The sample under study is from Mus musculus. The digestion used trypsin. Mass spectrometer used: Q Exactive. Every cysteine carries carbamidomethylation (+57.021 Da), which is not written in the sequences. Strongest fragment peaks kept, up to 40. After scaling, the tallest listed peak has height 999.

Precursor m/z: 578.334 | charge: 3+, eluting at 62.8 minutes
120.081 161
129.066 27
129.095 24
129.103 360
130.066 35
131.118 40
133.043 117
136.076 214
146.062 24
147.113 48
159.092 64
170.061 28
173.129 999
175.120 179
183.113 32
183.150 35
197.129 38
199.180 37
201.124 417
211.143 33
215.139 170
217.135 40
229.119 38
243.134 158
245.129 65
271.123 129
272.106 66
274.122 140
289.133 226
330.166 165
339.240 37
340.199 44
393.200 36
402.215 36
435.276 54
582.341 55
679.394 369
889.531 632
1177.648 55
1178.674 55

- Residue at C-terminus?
  Arginine, symbol R.

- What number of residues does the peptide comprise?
  Number of residues: 14.

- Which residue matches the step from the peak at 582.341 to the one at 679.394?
  Delta = 97.053; match: proline (P) (residue mass 97.053).

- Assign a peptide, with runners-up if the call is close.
  SLEILCKPIPFFLR
Match confidence: 99%

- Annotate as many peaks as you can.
  y1 175.120, y3 435.276, y4 582.341, y5 679.394, y5^2 340.199, y7 889.531, y9 1177.648, b2 201.124, b3 330.166, b2-H2O 183.113, a2 173.129, internal-PI-CO 183.150, internal-PI 211.143, internal-LE-CO 215.139, internal-PF-CO 217.135, internal-LE 243.134, internal-PF 245.129, internal-LC 274.122, internal-CK 289.133, internal-KPI 339.240, internal-LCK 402.215, imm(F) 120.081, imm(C(cam)) 133.043

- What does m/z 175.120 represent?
  m/z 175.120 is due to y1, that is, the last residue (R), charge 1+.

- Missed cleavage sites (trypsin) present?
  None were missed.

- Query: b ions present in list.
  b2 and b3.